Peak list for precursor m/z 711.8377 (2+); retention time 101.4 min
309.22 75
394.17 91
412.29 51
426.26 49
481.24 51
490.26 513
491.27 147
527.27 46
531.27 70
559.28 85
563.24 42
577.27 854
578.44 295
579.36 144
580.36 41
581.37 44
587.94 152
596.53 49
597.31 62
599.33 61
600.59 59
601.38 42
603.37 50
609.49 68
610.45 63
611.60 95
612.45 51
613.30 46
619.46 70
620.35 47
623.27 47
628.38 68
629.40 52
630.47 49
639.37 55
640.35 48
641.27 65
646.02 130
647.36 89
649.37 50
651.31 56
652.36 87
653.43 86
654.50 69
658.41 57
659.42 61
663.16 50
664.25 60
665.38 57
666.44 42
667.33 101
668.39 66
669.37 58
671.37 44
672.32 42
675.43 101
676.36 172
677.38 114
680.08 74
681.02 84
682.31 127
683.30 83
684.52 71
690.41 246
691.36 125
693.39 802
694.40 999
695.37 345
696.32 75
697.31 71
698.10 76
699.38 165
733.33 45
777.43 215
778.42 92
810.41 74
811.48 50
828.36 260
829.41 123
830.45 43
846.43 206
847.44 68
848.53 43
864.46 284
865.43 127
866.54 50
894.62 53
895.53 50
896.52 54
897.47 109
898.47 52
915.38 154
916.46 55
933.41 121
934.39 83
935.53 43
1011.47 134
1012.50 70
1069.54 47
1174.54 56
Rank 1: FTYFSSLSPM(+15.99)AR
Estimated probability: 0.99
PTMs: oxidation on M10
Theoretical neutral mass: 1421.6649 Da
Precursor mass error: -2.9 ppm
Backbone bonds with an ion: 7 of 11
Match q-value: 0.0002
Protein's organism: Homo sapiens
Precursor neutral mass: 1421.661 Da
Order not shown by the fragments: F1-T2, P9-R12
Peak identities: 394.17 [b3-H2O]; 412.29 [b3]; 490.26 [y4]; 491.27 [y4+i]; 531.27 [a4]; 559.28 [b4]; 577.27 [y5]; 578.44 [y5+i]; 587.94 [y10²⁺]; 628.38 [b5-H2O]; 690.41 [y6]; 691.36 [y6+i]; 733.33 [b6]; 777.43 [y7]; 778.42 [y7+i]; 828.36 [b7-H2O]; 829.41 [b7-H2O+i]; 846.43 [b7]; 864.46 [y8]; 865.43 [y8+i]; 915.38 [b8-H2O]; 916.46 [b8-H2O+i]; 933.41 [b8]; 934.39 [b8+i]; 1011.47 [y9]; 1174.54 [y10]

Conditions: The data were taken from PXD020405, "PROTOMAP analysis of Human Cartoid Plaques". The sample material stems from Homo sapiens. Recorded for this sample: material: carotid atherosclerotic plaque tissue; clinical group: carotid atherosclerosis; method: SDS-PAGE in-gel tryptic digest, label-free LC-MS/MS; fraction: gel band 15. enzyme=trypsin. Fragmentation method: CID. Fragment m/z values are accurate only to about 0.5.